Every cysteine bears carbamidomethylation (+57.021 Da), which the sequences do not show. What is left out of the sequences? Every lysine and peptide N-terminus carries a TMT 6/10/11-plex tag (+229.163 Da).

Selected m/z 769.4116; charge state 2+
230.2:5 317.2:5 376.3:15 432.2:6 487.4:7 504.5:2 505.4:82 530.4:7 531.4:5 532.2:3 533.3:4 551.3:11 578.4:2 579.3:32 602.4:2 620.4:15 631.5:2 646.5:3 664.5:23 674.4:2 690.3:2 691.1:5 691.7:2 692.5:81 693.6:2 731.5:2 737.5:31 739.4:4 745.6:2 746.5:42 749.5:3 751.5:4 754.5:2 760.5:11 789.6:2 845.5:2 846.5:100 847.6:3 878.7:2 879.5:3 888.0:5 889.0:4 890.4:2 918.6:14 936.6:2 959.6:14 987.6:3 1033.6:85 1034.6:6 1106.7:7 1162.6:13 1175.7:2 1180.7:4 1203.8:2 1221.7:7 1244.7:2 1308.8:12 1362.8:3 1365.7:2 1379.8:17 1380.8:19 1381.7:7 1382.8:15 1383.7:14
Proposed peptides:
1) SS(+27.99)FLPEDEK, 90%
Precursor mass error: +0.6 ppm; Share of listed intensity explained: 69%; Cleavages seen: 8 of 8; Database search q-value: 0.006; Taxon: Homo sapiens; Precursor neutral mass: 1536.809 Da; Order taken from the database: none
Peak assignments:
230.2 5 unassigned
317.2 5 b_1
376.3 15 y_1
432.2 6 b_2
487.4 7 y_2-H2O
504.5 2 unassigned
505.4 82 y_2
530.4 7 unassigned
531.4 5 unassigned
532.2 3 unassigned
533.3 4 unassigned
551.3 11 a_3
578.4 2 unassigned
579.3 32 b_3
602.4 2 unassigned
620.4 15 y_3
631.5 2 unassigned
646.5 3 unassigned
664.5 23 a_4
674.4 2 unassigned
690.3 2 unassigned
691.1 5 unassigned
691.7 2 unassigned
692.5 81 b_4
693.6 2 b_4 13C
731.5 2 y_4-H2O
737.5 31 unassigned
739.4 4 unassigned
745.6 2 unassigned
746.5 42 unassigned
749.5 3 y_4
751.5 4 unassigned
754.5 2 unassigned
760.5 11 precursor-H2O 2+
789.6 2 b_5
845.5 2 unassigned
846.5 100 y_5
847.6 3 y_5 13C
878.7 2 unassigned
879.5 3 unassigned
888.0 5 unassigned
889.0 4 unassigned
890.4 2 unassigned
918.6 14 b_6
936.6 2 unassigned
959.6 14 y_6
987.6 3 unassigned
1033.6 85 b_7
1034.6 6 b_7 13C
1106.7 7 y_7
1162.6 13 b_8
1175.7 2 unassigned
1180.7 4 unassigned
1203.8 2 y_8-H2O
1221.7 7 y_8
1244.7 2 unassigned
1308.8 12 unassigned
1362.8 3 unassigned
1365.7 2 unassigned
1379.8 17 unassigned
1380.8 19 unassigned
1381.7 7 unassigned
1382.8 15 unassigned
1383.7 14 unassigned

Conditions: The sample analysed here came from Homo sapiens. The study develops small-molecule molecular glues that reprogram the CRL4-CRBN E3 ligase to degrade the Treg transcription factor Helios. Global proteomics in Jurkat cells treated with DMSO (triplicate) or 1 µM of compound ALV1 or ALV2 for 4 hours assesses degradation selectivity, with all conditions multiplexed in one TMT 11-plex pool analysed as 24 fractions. Recorded for this sample: run type: fraction series; strain: Jurkat; material: cells; health: T-cell acute lymphoblastic leukemia cell line; time: 4 hours; tmt channels: vehicle (DMSO) x3, ALV1 1 µM, ALV2 1 µM; fraction: 17. Proteolysis was carried out with trypsin. Run on Orbitrap Fusion Lumos, fragmented with CID. MS2 resolution: low (0.5 m/z tolerance).